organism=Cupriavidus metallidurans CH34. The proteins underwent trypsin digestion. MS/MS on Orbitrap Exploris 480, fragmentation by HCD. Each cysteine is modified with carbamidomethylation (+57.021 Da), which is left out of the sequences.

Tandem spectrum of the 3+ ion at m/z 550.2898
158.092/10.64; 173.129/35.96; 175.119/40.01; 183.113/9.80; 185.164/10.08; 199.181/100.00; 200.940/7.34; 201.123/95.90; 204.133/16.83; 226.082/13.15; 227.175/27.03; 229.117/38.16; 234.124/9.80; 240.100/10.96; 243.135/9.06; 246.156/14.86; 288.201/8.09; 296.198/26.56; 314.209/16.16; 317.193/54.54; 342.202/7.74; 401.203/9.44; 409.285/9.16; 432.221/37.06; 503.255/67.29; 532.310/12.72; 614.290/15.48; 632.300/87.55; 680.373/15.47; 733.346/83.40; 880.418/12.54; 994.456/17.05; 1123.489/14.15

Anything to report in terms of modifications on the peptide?
Negative.

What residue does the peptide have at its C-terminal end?
R, that is, arginine.

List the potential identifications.
  LLSLVENFTEADAAR (near certain)

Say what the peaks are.
* 175.119 = y1
* 246.156 = y2
* 317.193 = y3
* 432.221 = y4
* 503.255 = y5
* 632.300 = y6
* 733.346 = y7
* 880.418 = y8
* 994.456 = y9
* 1123.489 = y10
* 227.175 = b2
* 314.209 = b3
* 158.092 = y1-NH3
* 614.290 = y6-H2O
* 296.198 = b3-H2O
* 409.285 = b4-H2O
* 199.181 = a2
* 173.129 = int LS-CO
* 183.113 = int LS-H2O
* 201.123 = int LS
* 229.117 = int VE
* 342.202 = int LVE

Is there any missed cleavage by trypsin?
None were missed.

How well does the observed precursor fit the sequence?
Referenced to the computed m/z of 550.2895, the error is +0.5 ppm.

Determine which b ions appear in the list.
b2 and b3.